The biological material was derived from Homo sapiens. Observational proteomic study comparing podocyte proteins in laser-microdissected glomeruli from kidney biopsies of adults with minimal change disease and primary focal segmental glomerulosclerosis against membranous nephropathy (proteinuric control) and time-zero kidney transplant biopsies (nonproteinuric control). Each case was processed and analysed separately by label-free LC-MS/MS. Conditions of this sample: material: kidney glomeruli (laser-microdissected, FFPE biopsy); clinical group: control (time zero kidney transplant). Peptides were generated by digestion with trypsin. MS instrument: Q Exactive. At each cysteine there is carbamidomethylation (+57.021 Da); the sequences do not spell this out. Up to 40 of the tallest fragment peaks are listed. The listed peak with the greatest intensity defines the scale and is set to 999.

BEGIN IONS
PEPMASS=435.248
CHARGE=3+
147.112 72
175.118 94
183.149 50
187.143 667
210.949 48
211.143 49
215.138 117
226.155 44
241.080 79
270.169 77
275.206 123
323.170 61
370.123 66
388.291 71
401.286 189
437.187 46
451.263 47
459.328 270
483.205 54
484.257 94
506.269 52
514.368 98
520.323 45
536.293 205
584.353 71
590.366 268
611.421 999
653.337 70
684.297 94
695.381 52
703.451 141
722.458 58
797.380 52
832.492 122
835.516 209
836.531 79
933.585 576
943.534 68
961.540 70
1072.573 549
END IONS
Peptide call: TLQEELMALKK 99%
Matched intensity: 43%
Bonds covered: 9 of 10
Source protein: Keratin, type I cytoskeletal 9 (KRT9, P35527)
Location: 280-290
Taxon: Homo sapiens
Order taken from the database: T1-L2
Annotation:
a2	187.143
y9-NH3	1072.573
y4	459.328
y5	590.366
y9-H2O^2+	536.293
y6	703.451
y2	275.206
y7	832.492
b2	215.138
y1	147.112
y3	388.291
y8	961.540